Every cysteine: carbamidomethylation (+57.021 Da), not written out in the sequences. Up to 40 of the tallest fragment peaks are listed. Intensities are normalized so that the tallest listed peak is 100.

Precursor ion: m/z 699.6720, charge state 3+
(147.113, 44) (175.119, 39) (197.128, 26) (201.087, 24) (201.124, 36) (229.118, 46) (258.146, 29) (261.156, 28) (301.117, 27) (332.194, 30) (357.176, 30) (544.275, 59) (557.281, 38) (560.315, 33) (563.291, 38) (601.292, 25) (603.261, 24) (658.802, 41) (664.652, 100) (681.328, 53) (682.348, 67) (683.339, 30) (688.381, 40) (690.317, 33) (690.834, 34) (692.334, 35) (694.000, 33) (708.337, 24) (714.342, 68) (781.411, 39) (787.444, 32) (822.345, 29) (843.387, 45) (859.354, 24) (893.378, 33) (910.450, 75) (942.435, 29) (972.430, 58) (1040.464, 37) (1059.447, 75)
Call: RVDEVN(deam)EESKEVSYGVEK
Probability: 0.90
Calculated mass: 2095.9910 Da
Matched intensity: 49%
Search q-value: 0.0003
Precursor neutral mass: 2095.994 Da
Order not shown by the fragments: R1-N6, S13-E17
Fragment matches: 1059.447 = b9, 910.450 = y8, 714.342 = b6, 682.348 = y6, 972.430 = b8, 229.118 = internal EV, 843.387 = b7, 147.113 = y1, 658.802 = b11 2+, 781.411 = y7, 563.291 = y10 2+, 201.124 = internal EV-CO, 692.334 = y12 2+, 694.000 = parent-NH3 3+, 683.339 = y12-H2O 2+, 258.146 = y2-H2O, 708.337 = b12 2+

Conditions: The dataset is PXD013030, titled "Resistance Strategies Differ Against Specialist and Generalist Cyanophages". Experimental condition: organism: Synechococcus; treatment: cyanophage infection. Proteolysis: trypsin. Run on Q Exactive, fragmented with HCD.